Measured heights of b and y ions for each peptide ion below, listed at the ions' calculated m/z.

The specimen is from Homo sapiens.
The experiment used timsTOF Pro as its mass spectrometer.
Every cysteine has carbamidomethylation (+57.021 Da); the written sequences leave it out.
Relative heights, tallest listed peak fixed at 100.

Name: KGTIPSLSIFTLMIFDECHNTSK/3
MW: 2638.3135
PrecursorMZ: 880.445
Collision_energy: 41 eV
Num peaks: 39
234.145 37 y_2
249.158 30 b_5 2+
335.193 36 y_3
400.255 43 b_4
438.187 35 y_7 2+
449.235 54 y_4
449.274 18 b_9 2+
569.235 22 y_9 2+
573.332 96 b_11 2+
584.340 37 b_6
586.294 70 y_5
625.777 43 y_10 2+
629.874 100 b_12 2+
691.297 34 y_11 2+
695.394 18 b_13 2+
697.424 28 b_7
746.325 62 y_6
747.839 46 y_12 2+
784.456 38 b_8
798.363 10 y_13 2+
871.897 21 y_14 2+
875.368 18 y_7
882.984 89 b_16 2+
897.540 29 b_9
928.440 18 y_15 2+
971.956 28 y_16 2+
990.395 24 y_8
1044.609 18 b_10
1120.540 22 y_19 2+
1137.463 29 y_9
1145.656 38 b_11
1153.071 30 b_20 2+
1177.082 47 y_20 2+
1227.606 42 y_21 2+
1250.547 20 y_10
1256.117 46 y_22 2+
1258.741 8 b_12
1381.588 9 y_11
1389.781 35 b_13

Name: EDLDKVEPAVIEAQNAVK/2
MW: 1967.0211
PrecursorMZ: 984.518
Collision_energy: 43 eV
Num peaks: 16
358.161 71 b_3
431.261 100 y_4
473.188 63 b_4
559.320 96 y_5
601.283 50 b_5
630.357 61 y_6
700.351 64 b_6
759.400 14 y_7
829.394 61 b_7
872.484 81 y_8
971.552 33 y_9
997.484 14 b_9
1139.642 56 y_11
1209.636 49 b_11
1268.684 57 y_12
1367.753 31 y_13

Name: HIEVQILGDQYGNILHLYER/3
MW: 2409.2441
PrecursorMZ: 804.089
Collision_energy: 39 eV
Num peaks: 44
251.150 37 b_2
304.164 5 b_5 2+
359.188 23 y_5 2+
360.706 30 b_6 2+
380.193 35 b_3
417.248 80 b_7 2+
445.758 39 b_8 2+
467.225 32 y_3
472.272 26 y_7 2+
479.261 77 b_4
557.804 30 y_9 2+
567.301 25 b_10 2+
580.309 100 y_4
607.320 71 b_5
639.336 29 y_10 2+
648.833 64 b_11 2+
703.365 18 y_11 2+
717.368 48 y_5
720.404 64 b_6
760.878 37 y_12 2+
789.389 29 y_13 2+
790.907 23 b_14 2+
830.452 39 y_6
833.488 24 b_7
845.931 39 y_14 2+
890.509 6 b_8
902.473 11 y_15 2+
915.979 24 b_16 2+
943.536 6 y_7
966.502 20 y_16 2+
972.521 13 b_17 2+
1005.536 20 b_9
1016.037 13 y_17 2+
1057.579 20 y_8
1080.558 12 y_18 2+
1114.600 17 y_9
1133.595 5 b_10
1137.100 5 y_19 2+
1277.664 25 y_10
1353.680 5 b_12
1405.722 12 y_11
1467.723 11 b_13
1520.749 25 y_12
1580.807 5 b_14

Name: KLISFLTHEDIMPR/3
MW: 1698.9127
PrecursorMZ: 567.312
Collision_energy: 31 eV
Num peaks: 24
272.172 7 y_2
355.270 31 b_3
403.212 70 y_3
442.302 32 b_4
449.216 78 y_7 2+
470.784 33 b_8 2+
499.740 42 y_8 2+
516.296 73 y_4
556.282 37 y_9 2+
589.371 37 b_5
629.816 39 y_10 2+
631.323 58 y_5
673.332 66 y_11 2+
702.455 30 b_6
729.874 100 y_12 2+
760.366 65 y_6
786.416 49 y_13 2+
803.503 33 b_7
897.425 38 y_7
940.561 31 b_8
998.472 22 y_8
1111.556 15 y_9
1258.625 41 y_10
1345.657 44 y_11

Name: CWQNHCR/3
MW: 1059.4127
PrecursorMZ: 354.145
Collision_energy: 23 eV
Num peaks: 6
293.629 64 y_4 2+
335.150 63 y_2
347.117 100 b_2
472.209 11 y_3
586.251 69 y_4
714.310 58 y_5

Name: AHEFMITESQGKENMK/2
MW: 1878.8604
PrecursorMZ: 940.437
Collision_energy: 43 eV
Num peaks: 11
338.146 100 b_3
392.196 37 y_3
485.214 39 b_4
521.239 73 y_4
616.255 63 b_5
649.334 64 y_5
729.339 64 b_6
921.446 48 y_8
959.429 39 b_8
1151.536 43 y_10
1359.636 19 b_12

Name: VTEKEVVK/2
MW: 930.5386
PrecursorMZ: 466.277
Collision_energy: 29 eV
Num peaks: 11
246.181 42 y_2
330.166 19 b_3
345.250 10 y_3
458.261 26 b_4
474.292 29 y_4
587.304 59 b_5
602.387 76 y_5
686.372 99 b_6
731.430 72 y_6
785.440 5 b_7
832.477 100 y_7

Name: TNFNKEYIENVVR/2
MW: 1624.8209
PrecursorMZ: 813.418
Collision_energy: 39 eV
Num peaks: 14
363.166 20 b_3
477.209 16 b_4
487.299 56 y_4
605.304 18 b_5
616.341 24 y_5
729.425 41 y_6
734.347 21 b_6
892.489 100 y_7
897.410 9 b_7
1010.494 9 b_8
1021.531 37 y_8
1149.626 9 y_9
1263.669 49 y_10
1410.738 8 y_11

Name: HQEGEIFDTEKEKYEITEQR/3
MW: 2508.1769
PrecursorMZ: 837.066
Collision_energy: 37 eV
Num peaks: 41
266.125 53 b_2
267.138 30 y_4 2+
303.178 21 y_2
395.167 24 b_3
421.196 36 b_7 2+
432.220 18 y_3
452.189 14 b_4
533.268 33 y_4
533.780 19 y_8 2+
581.231 23 b_5
598.301 46 y_9 2+
646.352 40 y_5
662.349 73 y_10 2+
694.315 39 b_6
722.323 42 b_12 2+
726.870 31 y_11 2+
775.394 39 y_6
777.394 22 y_12 2+
786.370 88 b_13 2+
834.907 33 y_13 2+
841.384 23 b_7
867.902 32 b_14 2+
908.442 30 y_14 2+
932.423 57 b_15 2+
938.458 39 y_7
956.411 6 b_8
964.984 16 y_15 2+
988.965 10 b_16 2+
1029.505 19 y_16 2+
1039.489 26 b_17 2+
1057.458 8 b_9
1058.016 19 y_17 2+
1066.553 11 y_8
1104.011 20 b_18 2+
1122.537 100 y_18 2+
1168.040 14 b_19 2+
1186.501 45 b_10
1186.566 10 y_19 2+
1195.595 5 y_9
1314.596 11 b_11
1323.690 6 y_10

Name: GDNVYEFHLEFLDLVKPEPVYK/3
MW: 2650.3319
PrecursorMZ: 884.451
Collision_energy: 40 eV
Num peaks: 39
287.099 23 b_3
310.176 21 y_2
366.700 25 y_6 2+
386.167 36 b_4
409.245 35 y_3
430.747 21 y_7 2+
480.282 18 y_8 2+
506.297 29 y_4
536.824 33 y_9 2+
538.246 27 b_9 2+
549.230 8 b_5
594.337 40 y_10 2+
602.767 29 b_10 2+
635.340 8 y_5
650.879 22 y_11 2+
676.301 27 b_11 2+
678.273 13 b_6
732.393 100 y_6
788.935 20 y_13 2+
790.357 49 b_13 2+
825.341 4 b_7
845.477 21 y_14 2+
846.899 15 b_14 2+
860.488 19 y_7
896.433 11 b_15 2+
914.006 14 y_15 2+
959.556 12 y_8
962.400 8 b_8
987.540 17 y_16 2+
1009.007 5 b_17 2+
1052.062 18 y_17 2+
1073.528 23 b_18 2+
1075.484 15 b_9
1133.593 4 y_18 2+
1171.589 10 b_20 2+
1183.128 18 y_19 2+
1187.667 9 y_10
1204.527 16 b_10
1240.149 19 y_20 2+